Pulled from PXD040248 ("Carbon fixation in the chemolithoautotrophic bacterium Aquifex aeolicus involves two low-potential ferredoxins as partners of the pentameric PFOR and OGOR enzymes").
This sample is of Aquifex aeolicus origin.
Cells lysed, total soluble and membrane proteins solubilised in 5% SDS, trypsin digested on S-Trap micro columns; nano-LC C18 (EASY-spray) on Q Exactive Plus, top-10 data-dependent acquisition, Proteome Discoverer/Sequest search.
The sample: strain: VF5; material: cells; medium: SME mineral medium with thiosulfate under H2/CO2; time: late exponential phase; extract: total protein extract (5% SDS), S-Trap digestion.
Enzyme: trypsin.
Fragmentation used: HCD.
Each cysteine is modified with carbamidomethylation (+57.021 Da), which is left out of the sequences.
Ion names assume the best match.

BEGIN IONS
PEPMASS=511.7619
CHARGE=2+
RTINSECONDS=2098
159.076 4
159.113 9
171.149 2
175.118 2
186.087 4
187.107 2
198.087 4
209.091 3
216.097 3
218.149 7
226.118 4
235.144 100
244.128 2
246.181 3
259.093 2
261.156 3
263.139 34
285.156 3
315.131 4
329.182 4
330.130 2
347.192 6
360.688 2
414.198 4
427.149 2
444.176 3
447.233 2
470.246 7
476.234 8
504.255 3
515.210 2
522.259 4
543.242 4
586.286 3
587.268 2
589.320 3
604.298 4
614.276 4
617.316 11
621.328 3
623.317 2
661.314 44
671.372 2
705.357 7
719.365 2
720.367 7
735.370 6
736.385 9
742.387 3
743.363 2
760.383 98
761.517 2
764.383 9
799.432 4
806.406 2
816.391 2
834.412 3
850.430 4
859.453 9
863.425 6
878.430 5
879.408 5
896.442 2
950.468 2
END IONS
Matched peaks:
- 218.15: y2
- 347.19: y3
- 476.23: y4
- 604.30: y5
- 661.31: y6
- 760.38: y7
- 859.45: y8
- 263.14: b2
- 329.18: y3-H2O
- 586.29: y5-H2O
- 587.27: y5-NH3
- 743.36: y7-NH3
- 235.14: a2
- 186.09: GQ internal
- 259.09: EE internal
- 285.16: VGQ internal
- 315.13: GQE internal
- 330.13: EEA internal
- 414.20: VGQE internal
Assignment: YVVGQEEAK 99%
Calculated mass: 1021.5080 Da
Precursor mass error: +1.2 ppm
Bond coverage: 7 of 8
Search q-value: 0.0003
Taxon: Aquifex aeolicus
Precursor neutral mass: 1021.509 Da
Order not fixed by the main ion series: A8-K9